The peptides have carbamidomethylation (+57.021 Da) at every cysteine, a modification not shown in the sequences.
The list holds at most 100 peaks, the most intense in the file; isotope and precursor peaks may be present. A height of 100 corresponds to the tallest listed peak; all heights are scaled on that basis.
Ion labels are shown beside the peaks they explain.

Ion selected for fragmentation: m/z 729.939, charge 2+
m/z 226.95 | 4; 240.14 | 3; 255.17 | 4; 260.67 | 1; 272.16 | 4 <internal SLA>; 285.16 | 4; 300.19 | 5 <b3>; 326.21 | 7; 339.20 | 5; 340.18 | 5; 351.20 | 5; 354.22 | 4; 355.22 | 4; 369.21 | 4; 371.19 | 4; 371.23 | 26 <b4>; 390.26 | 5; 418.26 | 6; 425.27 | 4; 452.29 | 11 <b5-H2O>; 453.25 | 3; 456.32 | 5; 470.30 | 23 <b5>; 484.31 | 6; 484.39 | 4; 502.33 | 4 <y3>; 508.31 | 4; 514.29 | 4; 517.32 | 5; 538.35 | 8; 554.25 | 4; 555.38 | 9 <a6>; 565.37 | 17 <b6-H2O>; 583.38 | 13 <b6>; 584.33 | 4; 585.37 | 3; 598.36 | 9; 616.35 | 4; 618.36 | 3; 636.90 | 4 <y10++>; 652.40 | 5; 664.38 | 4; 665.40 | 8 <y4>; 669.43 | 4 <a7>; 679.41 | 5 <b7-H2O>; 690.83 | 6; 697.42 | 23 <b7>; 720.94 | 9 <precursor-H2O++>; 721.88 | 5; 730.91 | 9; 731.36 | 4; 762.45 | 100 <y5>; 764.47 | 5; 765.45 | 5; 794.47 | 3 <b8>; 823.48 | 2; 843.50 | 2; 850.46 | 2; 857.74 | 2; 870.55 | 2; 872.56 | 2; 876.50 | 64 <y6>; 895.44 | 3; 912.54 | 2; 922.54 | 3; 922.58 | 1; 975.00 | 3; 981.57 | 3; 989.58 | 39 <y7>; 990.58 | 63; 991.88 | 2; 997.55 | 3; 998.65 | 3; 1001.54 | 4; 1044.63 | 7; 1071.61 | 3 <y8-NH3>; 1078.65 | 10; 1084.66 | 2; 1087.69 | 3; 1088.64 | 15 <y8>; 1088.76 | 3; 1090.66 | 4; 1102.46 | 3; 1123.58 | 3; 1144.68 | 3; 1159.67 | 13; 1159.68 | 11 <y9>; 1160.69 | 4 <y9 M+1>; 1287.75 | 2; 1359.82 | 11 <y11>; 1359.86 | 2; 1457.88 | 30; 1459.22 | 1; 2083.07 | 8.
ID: VSLAVLNPYIK(+86.04)R (90%)
Elemental formula: C68H115N17O18; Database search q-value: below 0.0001; Organism: Mus musculus; Stretches of unproven order: I10-R12

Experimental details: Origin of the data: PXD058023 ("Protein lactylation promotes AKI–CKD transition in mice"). The sample originates from Mus musculus. Conditions of this sample: material: kidney. For digestion, trypsin was used. The spectra were recorded on timsTOF Pro. Fragments with a clear isotope pattern were recalculated as singly charged ions.